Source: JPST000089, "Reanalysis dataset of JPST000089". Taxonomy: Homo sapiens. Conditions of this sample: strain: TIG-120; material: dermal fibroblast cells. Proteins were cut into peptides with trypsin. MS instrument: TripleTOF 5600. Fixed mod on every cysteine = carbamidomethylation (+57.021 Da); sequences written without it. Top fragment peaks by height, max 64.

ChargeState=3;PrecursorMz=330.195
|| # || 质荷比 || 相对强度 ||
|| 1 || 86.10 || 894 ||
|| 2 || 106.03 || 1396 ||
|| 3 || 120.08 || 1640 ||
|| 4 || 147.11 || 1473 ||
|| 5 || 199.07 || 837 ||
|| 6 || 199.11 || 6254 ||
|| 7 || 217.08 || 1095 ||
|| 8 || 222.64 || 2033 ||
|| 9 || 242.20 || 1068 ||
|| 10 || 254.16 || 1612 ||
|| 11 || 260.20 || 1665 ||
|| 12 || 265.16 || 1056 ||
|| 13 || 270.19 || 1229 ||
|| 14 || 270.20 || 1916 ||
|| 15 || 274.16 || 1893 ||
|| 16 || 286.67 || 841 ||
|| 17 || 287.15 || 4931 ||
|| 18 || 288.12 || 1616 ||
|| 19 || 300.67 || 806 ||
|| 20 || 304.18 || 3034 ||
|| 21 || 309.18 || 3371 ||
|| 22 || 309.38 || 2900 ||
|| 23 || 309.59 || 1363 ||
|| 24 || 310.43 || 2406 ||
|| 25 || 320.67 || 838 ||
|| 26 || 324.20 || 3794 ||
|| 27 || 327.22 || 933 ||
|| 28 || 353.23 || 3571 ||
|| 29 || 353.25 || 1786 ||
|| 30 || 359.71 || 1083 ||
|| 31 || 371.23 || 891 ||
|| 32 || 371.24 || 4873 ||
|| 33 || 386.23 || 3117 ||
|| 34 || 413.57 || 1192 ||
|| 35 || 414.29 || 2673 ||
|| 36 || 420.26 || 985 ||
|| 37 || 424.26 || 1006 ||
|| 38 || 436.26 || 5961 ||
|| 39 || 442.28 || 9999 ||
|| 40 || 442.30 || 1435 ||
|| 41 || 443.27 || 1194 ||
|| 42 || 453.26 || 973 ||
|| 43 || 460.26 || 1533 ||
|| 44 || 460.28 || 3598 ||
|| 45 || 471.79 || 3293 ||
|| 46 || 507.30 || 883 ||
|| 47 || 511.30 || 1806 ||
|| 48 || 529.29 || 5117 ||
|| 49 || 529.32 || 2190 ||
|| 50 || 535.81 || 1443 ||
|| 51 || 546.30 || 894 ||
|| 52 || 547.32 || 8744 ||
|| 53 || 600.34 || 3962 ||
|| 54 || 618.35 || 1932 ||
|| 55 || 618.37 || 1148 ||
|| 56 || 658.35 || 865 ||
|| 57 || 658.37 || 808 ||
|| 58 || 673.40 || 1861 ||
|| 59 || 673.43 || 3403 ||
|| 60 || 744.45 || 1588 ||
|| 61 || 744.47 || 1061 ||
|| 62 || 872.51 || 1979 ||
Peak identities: 147.11 y1, 260.20 y2, 460.28 y4, 547.32 y5, 274.16 y5++, 618.35 y6, 371.24 b3, 442.28 b4, 529.32 b5, 265.16 b5++, 658.35 b6, 600.34 y6-H2O, 300.67 y6-H2O++, 353.23 b3-H2O, 511.30 b5-H2O, 320.67 b6-H2O++, 242.20 a2, 414.29 a4, 324.20 p-H2O+++, 288.12 int ASE, 86.10 Imm-L/I
Possible identities:
1. RITASEALK 98%
Molecular formula: C42H77N13O14
Theoretical neutral mass: 987.5713 Da
Intensity explained: 42%
Backbone bonds with an ion: 6 of 8
From protein: Calcium/calmodulin-dependent protein kinase type II subunit delta (CAMK2D, Q13557)
Residues the ladder does not order: R1-T3